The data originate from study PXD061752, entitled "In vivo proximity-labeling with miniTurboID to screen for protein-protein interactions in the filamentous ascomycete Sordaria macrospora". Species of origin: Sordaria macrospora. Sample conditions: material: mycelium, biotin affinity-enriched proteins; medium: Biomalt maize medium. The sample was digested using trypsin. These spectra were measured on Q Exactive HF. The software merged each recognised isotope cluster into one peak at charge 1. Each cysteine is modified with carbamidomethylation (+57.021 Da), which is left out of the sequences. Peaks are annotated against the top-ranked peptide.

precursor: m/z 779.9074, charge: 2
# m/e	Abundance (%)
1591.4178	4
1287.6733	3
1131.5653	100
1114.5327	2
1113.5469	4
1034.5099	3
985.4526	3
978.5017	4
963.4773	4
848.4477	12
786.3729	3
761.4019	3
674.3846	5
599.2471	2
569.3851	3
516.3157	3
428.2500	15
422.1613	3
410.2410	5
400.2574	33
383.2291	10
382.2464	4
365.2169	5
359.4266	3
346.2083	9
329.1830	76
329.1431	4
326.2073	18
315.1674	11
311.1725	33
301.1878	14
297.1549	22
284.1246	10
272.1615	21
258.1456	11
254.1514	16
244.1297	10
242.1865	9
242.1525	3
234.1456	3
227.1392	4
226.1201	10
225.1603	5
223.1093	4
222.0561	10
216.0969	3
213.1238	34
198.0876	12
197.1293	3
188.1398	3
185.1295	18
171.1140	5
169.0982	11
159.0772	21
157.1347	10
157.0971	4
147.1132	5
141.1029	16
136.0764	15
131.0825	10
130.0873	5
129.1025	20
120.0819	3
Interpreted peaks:
147.1132 y1 +K
346.2083 y3 +AQ
516.3157 y5 +GI
674.3846 y7 +GT
848.4477 y9 +SS
963.4773 y10 +D
1034.5099 y11 +A
1131.5653 y12 +P
159.0772 b2 +SA
272.1615 b3 +L
329.1830 b4 +G
428.2500 b5 +V
129.1025 y1-H2O
130.0873 y1-NH3
258.1456 y2-NH3
1113.5469 y12-H2O
1114.5327 y12-NH3
254.1514 b3-H2O
311.1725 b4-H2O
410.2410 b5-H2O
131.0825 a2
301.1878 a4
400.2574 a5
141.1029 int(PA-CO)
157.0971 int(GV)
157.1347 int(AL-CO)
169.0982 int(PA)
171.1140 int(LG)
185.1295 int(AL)
197.1293 int(VP)
198.0876 int(GTG-H2O)
216.0969 int(GTG)
242.1525 int(ALG)
284.1246 int(PAD)
First choice: SALGVPADSSGTGIAQK
Estimated probability: 0.99
Not ruled out: none in contention
Precursor mass error: +0.3 ppm | Bond coverage: 11 of 16 | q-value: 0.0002 | Order taken from the database: S1-A2, G11-T12, G13-I14, A15-Q16